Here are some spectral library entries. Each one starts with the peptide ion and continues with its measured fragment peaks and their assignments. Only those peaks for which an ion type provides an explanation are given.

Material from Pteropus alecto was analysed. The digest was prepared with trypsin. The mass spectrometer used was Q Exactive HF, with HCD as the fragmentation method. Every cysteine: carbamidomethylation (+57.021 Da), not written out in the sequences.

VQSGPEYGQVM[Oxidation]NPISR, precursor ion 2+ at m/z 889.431
m/z = 136.076 rel = 22 assignment = Imm-Y
m/z = 175.119 rel = 39 assignment = y(1)
m/z = 211.108 rel = 34 assignment = b(2)-NH3
m/z = 224.103 rel = 6 assignment = internal SGP-H2O
m/z = 228.135 rel = 68 assignment = b(2)
m/z = 242.114 rel = 12 assignment = internal SGP
m/z = 262.152 rel = 26 assignment = y(2)
m/z = 284.124 rel = 22 assignment = internal GPE
m/z = 297.158 rel = 6 assignment = b(3)-H2O
m/z = 315.166 rel = 19 assignment = b(3)
m/z = 354.179 rel = 11 assignment = b(4)-H2O
m/z = 371.157 rel = 21 assignment = internal SGPE
m/z = 390.168 rel = 13 assignment = internal PEY
m/z = 472.289 rel = 63 assignment = y(4)
m/z = 580.278 rel = 8 assignment = b(6)-H2O
m/z = 586.331 rel = 27 assignment = y(5)
m/z = 669.371 rel = 17 assignment = y(6)-CH4SO
m/z = 671.844 rel = 9 assignment = y(12)-CH4SO++
m/z = 703.839 rel = 29 assignment = y(12)++
m/z = 732.355 rel = 8 assignment = y(13)++
m/z = 733.370 rel = 40 assignment = y(6)
m/z = 766.866 rel = 8 assignment = y(14)-H2O++
m/z = 768.439 rel = 31 assignment = y(7)-CH4SO
m/z = 832.431 rel = 38 assignment = y(7)
m/z = 896.494 rel = 10 assignment = y(8)-CH4SO
m/z = 953.517 rel = 62 assignment = y(9)-CH4SO
m/z = 960.490 rel = 20 assignment = y(8)
m/z = 1017.511 rel = 100 assignment = y(9)
m/z = 1180.584 rel = 45 assignment = y(10)
m/z = 1309.607 rel = 7 assignment = y(11)
m/z = 1342.682 rel = 23 assignment = y(12)-CH4SO
m/z = 1399.686 rel = 16 assignment = y(13)-CH4SO
m/z = 1406.660 rel = 19 assignment = y(12)
m/z = 1463.682 rel = 17 assignment = y(13)
m/z = 1486.728 rel = 29 assignment = y(14)-CH4SO
m/z = 1550.707 rel = 36 assignment = y(14)
ID confidence: confident

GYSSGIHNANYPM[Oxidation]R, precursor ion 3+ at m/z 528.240
m/z = 110.072 rel = 40 assignment = Imm-H
m/z = 112.087 rel = 3 assignment = Imm-R-NH3
m/z = 136.076 rel = 100 assignment = Imm-Y
m/z = 143.118 rel = 7 assignment = internal GI-CO
m/z = 158.093 rel = 3 assignment = y(1)-NH3
m/z = 171.114 rel = 2 assignment = internal GI
m/z = 175.119 rel = 19 assignment = y(1)
m/z = 193.097 rel = 79 assignment = a(2)
m/z = 214.082 rel = 7 assignment = internal SSG-H2O
m/z = 221.091 rel = 11 assignment = b(2)
m/z = 223.108 rel = 2 assignment = internal YS-CO
m/z = 232.093 rel = 2 assignment = internal SSG
m/z = 240.133 rel = 2 assignment = internal SGI-H2O
m/z = 251.103 rel = 2 assignment = internal YS
m/z = 251.149 rel = 4 assignment = internal IH
m/z = 252.109 rel = 6 assignment = internal HN
m/z = 258.146 rel = 4 assignment = internal SGI
m/z = 355.208 rel = 8 assignment = y(3)-CH4SO
m/z = 419.206 rel = 8 assignment = y(3)
m/z = 477.729 rel = 10 assignment = y(8)-CH4SO++
m/z = 509.728 rel = 9 assignment = y(8)++
m/z = 582.271 rel = 2 assignment = y(4)
m/z = 606.297 rel = 3 assignment = y(11)-CH4SO++
m/z = 632.317 rel = 7 assignment = y(5)-CH4SO
m/z = 638.304 rel = 2 assignment = y(11)++
m/z = 649.815 rel = 9 assignment = y(12)-CH4SO++
m/z = 681.813 rel = 5 assignment = y(12)++
m/z = 703.349 rel = 7 assignment = y(6)-CH4SO
m/z = 767.343 rel = 3 assignment = y(6)
m/z = 817.396 rel = 17 assignment = y(7)-CH4SO
m/z = 881.393 rel = 5 assignment = y(7)
m/z = 954.449 rel = 8 assignment = y(8)-CH4SO
m/z = 1018.449 rel = 3 assignment = y(8)
ID confidence: confident

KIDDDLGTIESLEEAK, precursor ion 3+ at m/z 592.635
m/z = 102.055 rel = 38 assignment = Imm-E
m/z = 129.102 rel = 94 assignment = y(1)-H2O
m/z = 130.086 rel = 20 assignment = y(1)-NH3
m/z = 131.082 rel = 8 assignment = internal GT-CO
m/z = 141.066 rel = 10 assignment = internal GT-H2O
m/z = 147.113 rel = 36 assignment = y(1)
m/z = 159.076 rel = 8 assignment = internal GT
m/z = 187.144 rel = 28 assignment = internal TI-CO
m/z = 199.072 rel = 10 assignment = internal ES-H2O
m/z = 200.140 rel = 12 assignment = y(2)-H2O
m/z = 201.123 rel = 26 assignment = y(2)-NH3
m/z = 214.191 rel = 9 assignment = a(2)
m/z = 215.139 rel = 25 assignment = internal TI
m/z = 217.082 rel = 8 assignment = internal ES
m/z = 218.150 rel = 66 assignment = y(2)
m/z = 231.061 rel = 7 assignment = internal DD
m/z = 241.082 rel = 9 assignment = internal EE-H2O
m/z = 242.186 rel = 6 assignment = b(2)
m/z = 243.134 rel = 30 assignment = internal IE
m/z = 259.092 rel = 19 assignment = internal EE
m/z = 312.119 rel = 5 assignment = internal EEA-H2O
m/z = 329.182 rel = 33 assignment = y(3)-H2O
m/z = 330.129 rel = 8 assignment = internal EEA
m/z = 330.167 rel = 15 assignment = y(3)-NH3
m/z = 346.087 rel = 18 assignment = internal DDD
m/z = 347.193 rel = 30 assignment = y(3)
m/z = 357.212 rel = 9 assignment = b(3)
m/z = 372.176 rel = 10 assignment = internal LEE
m/z = 420.709 rel = 10 assignment = b(8)-H2O++
m/z = 429.715 rel = 5 assignment = b(8)++
m/z = 458.224 rel = 16 assignment = y(4)-H2O
m/z = 472.240 rel = 13 assignment = b(4)
m/z = 476.235 rel = 43 assignment = y(4)
m/z = 569.255 rel = 11 assignment = b(5)-H2O
m/z = 570.240 rel = 12 assignment = b(5)-NH3
m/z = 587.267 rel = 50 assignment = b(5)
m/z = 589.324 rel = 21 assignment = y(5)
m/z = 672.357 rel = 8 assignment = a(6)
m/z = 676.352 rel = 94 assignment = y(6)
m/z = 700.350 rel = 17 assignment = b(6)
m/z = 729.377 rel = 5 assignment = a(7)
m/z = 739.366 rel = 7 assignment = b(7)-H2O
m/z = 757.372 rel = 34 assignment = b(7)
m/z = 787.381 rel = 33 assignment = y(7)-H2O
m/z = 805.394 rel = 100 assignment = y(7)
m/z = 840.410 rel = 54 assignment = b(8)-H2O
m/z = 858.421 rel = 46 assignment = b(8)
m/z = 918.478 rel = 19 assignment = y(8)
m/z = 953.494 rel = 7 assignment = b(9)-H2O
m/z = 971.507 rel = 11 assignment = b(9)
m/z = 1058.531 rel = 8 assignment = y(10)-H2O
ID confidence: confident

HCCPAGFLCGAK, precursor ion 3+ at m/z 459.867
m/z = 110.072 rel = 38 assignment = Imm-H
m/z = 120.081 rel = 97 assignment = Imm-F
m/z = 129.103 rel = 89 assignment = y(1)-H2O
m/z = 130.086 rel = 53 assignment = y(1)-NH3
m/z = 133.043 rel = 11 assignment = Imm-C(cam)
m/z = 147.113 rel = 45 assignment = y(1)
m/z = 200.140 rel = 8 assignment = y(2)-H2O
m/z = 201.124 rel = 54 assignment = y(2)-NH3
m/z = 218.151 rel = 15 assignment = y(2)
m/z = 229.568 rel = 6 assignment = b(3)++
m/z = 275.172 rel = 31 assignment = y(3)
m/z = 278.094 rel = 6 assignment = b(4)++
m/z = 289.096 rel = 15 assignment = internal CGA
m/z = 298.097 rel = 23 assignment = b(2)
m/z = 318.181 rel = 10 assignment = internal GFL
m/z = 331.144 rel = 6 assignment = internal LCG
m/z = 435.203 rel = 43 assignment = y(4)
m/z = 440.118 rel = 31 assignment = b(3)-H2O
m/z = 458.128 rel = 100 assignment = b(3)
m/z = 548.285 rel = 35 assignment = y(5)
m/z = 683.240 rel = 9 assignment = b(6)
m/z = 695.355 rel = 9 assignment = y(6)
m/z = 752.373 rel = 40 assignment = y(7)
ID confidence: confident

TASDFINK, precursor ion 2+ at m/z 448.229
m/z = 120.081 rel = 34 assignment = Imm-F
m/z = 129.102 rel = 23 assignment = y(1)-H2O
m/z = 130.086 rel = 7 assignment = y(1)-NH3
m/z = 145.097 rel = 100 assignment = a(2)
m/z = 147.113 rel = 8 assignment = y(1)
m/z = 155.082 rel = 2 assignment = b(2)-H2O
m/z = 173.092 rel = 28 assignment = b(2)
m/z = 243.146 rel = 3 assignment = y(2)-H2O
m/z = 244.129 rel = 7 assignment = y(2)-NH3
m/z = 256.091 rel = 2 assignment = internal ASD-H2O
m/z = 261.156 rel = 41 assignment = y(2)
m/z = 274.102 rel = 2 assignment = internal ASD
m/z = 350.135 rel = 18 assignment = internal SDF
m/z = 374.240 rel = 8 assignment = y(3)
m/z = 376.186 rel = 2 assignment = internal DFI
m/z = 421.171 rel = 2 assignment = internal ASDF
m/z = 463.220 rel = 2 assignment = internal SDFI
m/z = 521.308 rel = 9 assignment = y(4)
m/z = 636.337 rel = 4 assignment = y(5)
m/z = 723.367 rel = 18 assignment = y(6)
m/z = 794.406 rel = 4 assignment = y(7)
ID confidence: confident